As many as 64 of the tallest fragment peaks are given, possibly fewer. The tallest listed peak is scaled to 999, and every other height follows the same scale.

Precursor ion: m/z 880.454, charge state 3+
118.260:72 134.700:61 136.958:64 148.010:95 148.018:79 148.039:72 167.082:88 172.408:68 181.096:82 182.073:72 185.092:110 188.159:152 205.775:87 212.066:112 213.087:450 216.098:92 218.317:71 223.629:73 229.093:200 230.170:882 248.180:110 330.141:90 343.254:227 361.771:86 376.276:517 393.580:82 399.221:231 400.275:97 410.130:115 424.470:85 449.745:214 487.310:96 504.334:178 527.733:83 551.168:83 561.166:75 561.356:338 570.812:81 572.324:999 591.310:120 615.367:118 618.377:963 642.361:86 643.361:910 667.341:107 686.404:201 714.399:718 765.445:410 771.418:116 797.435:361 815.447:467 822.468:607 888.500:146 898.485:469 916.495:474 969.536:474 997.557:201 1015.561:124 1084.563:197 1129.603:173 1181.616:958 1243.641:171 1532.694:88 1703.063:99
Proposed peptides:
1. (+229.16)-IGGDAATTVNNNTPDFGFGGQK(+229.16) (0.99)
Matched intensity: 81% | Backbone bonds with an ion: 19 of 21 | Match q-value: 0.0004 | Organism: Mus musculus | Measured neutral mass: 2638.340 Da
Assignments:
376.276,y1 +K(+229.16)
504.334,y2 +Q
561.356,y3 +G
618.377,y4 +G
765.445,y5 +F
822.468,y6 +G
969.536,y7 +F
1084.563,y8 +D
1181.616,y9 +P
591.310,y9(2+)
343.254,b1 +(+229.16)-I
400.275,b2 +G
572.324,b4 +GD
643.361,b5 +A
714.399,b6 +A
815.447,b7 +T
916.495,b8 +T
1015.561,b9 +V
1129.603,b10 +N
1243.641,b11 +N
487.310,y2-NH3
797.435,b7-H2O
898.485,b8-H2O
997.557,b9-H2O
615.367,a5
686.404,a6
888.500,a8
185.092,internal-PD-CO
213.087,internal-PD
216.098,internal-NT
229.093,internal-NN
330.141,internal-NNT
230.170,cleaved tag

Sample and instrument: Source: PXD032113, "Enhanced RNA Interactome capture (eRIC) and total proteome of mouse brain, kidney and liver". The sample under study is from Mus musculus. The sample: strain: C57BL/6J; genotype: wild type. Proteolysis was carried out with trypsin. Note that the instrument was Orbitrap Fusion Lumos.